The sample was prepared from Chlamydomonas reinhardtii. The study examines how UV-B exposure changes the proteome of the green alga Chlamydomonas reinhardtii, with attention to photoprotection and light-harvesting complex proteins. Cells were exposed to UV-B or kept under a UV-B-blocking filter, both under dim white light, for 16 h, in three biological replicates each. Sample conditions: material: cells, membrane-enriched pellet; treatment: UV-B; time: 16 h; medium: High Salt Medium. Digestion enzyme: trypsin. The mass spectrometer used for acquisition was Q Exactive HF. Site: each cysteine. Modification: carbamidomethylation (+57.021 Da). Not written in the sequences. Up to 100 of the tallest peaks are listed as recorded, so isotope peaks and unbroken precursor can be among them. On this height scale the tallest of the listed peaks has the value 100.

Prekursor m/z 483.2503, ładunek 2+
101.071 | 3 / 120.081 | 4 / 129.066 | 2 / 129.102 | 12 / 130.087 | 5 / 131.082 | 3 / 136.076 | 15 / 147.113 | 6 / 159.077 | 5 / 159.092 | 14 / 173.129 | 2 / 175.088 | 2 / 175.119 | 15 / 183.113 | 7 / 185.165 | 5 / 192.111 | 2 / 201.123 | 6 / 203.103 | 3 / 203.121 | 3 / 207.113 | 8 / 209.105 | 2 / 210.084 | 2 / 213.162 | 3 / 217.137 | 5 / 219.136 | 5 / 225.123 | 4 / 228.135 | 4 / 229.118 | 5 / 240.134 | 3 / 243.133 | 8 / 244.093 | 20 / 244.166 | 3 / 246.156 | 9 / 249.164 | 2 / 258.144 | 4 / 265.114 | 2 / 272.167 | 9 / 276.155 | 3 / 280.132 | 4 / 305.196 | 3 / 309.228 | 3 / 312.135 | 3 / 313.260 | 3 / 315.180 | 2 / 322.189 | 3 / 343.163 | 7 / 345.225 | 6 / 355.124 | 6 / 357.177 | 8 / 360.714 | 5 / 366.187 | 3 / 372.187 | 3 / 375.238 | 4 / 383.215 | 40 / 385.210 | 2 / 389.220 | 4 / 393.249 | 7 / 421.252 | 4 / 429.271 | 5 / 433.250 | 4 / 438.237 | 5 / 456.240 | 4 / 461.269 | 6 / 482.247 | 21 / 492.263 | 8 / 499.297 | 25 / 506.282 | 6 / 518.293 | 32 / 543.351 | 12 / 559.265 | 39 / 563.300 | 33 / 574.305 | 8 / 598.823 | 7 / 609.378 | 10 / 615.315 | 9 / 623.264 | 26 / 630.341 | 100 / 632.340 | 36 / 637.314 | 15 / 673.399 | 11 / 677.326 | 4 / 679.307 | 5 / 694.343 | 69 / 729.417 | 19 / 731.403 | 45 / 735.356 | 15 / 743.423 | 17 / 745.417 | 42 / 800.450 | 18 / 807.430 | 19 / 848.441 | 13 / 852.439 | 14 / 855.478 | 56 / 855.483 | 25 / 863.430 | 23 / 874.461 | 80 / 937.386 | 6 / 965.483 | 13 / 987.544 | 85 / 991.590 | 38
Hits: {"SAIMAM[+15.9949]GLR": "90%"}
Molecular formula: C39H72N12O12S2 | Error: +2.7 ppm | Bonds covered: 6 of 8 | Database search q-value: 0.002 | Source protein: Uncharacterized protein (CHLRE_14g630847v5, A8IUU3) | Species: Chlamydomonas reinhardtii | Order not fixed by the main ion series: S1-A2, G7-L8
Matched peaks: a2 at 131.082 | b2 at 159.077 | y1 at 175.119 | a3 at 244.166 | b3 at 272.167 | y3 at 345.225 | y4 at 492.263 | y5 at 563.300 | y6-CH4SO at 630.341 | y6-NH3 at 677.326 | y6 at 694.343 | y7-CH4SO at 743.423 | y7 at 807.430